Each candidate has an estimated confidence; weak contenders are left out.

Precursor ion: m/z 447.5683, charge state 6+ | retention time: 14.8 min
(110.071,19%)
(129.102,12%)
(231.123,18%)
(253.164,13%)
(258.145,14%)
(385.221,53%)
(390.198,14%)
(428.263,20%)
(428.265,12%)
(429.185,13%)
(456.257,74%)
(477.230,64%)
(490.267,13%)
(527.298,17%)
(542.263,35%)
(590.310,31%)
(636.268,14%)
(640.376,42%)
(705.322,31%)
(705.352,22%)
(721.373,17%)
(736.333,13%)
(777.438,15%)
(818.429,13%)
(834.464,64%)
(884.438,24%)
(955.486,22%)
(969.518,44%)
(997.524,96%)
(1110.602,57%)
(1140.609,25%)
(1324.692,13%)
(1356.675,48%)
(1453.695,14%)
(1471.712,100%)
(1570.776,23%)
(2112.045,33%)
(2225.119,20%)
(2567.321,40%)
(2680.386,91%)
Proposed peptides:
#1 IRDAIAHGYIVDSEGKHIDISNEK (prob. 0.99)
Chemical formula: C116H186N34O39
Mass error: +1.7 ppm
Share of listed intensity explained: 82%
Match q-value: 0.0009
Order taken from the database: R2-D3, S13-E14, G15-K16, N22-K24
Assigned peaks:
Imm-H 110.071
y1-H2O 129.102
b2-NH3 253.164
y2-H2O 258.145
b3 385.221
y3 390.198
a4 428.263
b4 456.257
y4 477.230
b9-H2O²⁺ 490.267
y5 590.310
b6 640.376
y6 705.352
b7 777.438
y7 818.429
b8 834.464
y8 955.486
b9 997.524
b10 1110.602
y10 1140.609
b12 1324.692
y12 1356.675
y13-H2O 1453.695
y13 1471.712
y14 1570.776
y19 2112.045
y20 2225.119
y23 2567.321
p 2680.386

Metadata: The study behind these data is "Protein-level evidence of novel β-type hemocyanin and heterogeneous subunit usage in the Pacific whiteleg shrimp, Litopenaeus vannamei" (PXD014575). Organism: Penaeus vannamei. Sample details: material: hemolymph. Protein cleavage by trypsin. The measurements were made on TripleTOF 5600.